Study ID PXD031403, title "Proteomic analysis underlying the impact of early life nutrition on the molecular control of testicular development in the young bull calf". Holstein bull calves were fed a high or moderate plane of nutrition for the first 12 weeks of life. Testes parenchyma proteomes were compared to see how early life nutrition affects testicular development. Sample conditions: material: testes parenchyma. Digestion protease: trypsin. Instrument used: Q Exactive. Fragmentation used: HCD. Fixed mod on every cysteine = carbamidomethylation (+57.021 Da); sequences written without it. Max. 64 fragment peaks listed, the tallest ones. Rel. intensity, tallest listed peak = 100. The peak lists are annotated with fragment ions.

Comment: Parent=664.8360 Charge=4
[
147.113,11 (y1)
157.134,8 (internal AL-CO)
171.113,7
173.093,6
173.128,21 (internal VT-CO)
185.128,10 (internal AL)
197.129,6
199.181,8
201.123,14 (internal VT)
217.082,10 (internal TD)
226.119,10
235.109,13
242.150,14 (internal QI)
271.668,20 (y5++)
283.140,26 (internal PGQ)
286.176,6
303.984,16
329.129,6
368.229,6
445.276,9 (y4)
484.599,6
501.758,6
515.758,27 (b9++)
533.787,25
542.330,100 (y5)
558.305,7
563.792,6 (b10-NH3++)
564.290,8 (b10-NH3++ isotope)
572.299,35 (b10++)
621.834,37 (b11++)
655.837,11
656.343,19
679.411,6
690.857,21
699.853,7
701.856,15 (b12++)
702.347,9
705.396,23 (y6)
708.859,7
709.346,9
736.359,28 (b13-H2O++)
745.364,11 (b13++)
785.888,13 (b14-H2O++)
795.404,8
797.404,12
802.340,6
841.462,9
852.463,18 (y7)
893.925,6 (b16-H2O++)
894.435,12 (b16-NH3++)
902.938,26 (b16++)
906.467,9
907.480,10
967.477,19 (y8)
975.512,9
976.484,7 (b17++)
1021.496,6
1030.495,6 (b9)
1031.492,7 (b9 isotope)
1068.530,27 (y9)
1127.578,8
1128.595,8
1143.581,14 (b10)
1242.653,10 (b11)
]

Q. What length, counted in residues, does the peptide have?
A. 23 amino acid residues.

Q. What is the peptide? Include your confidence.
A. TEALNHHNLLVCSVTDFYPGQIK [secure]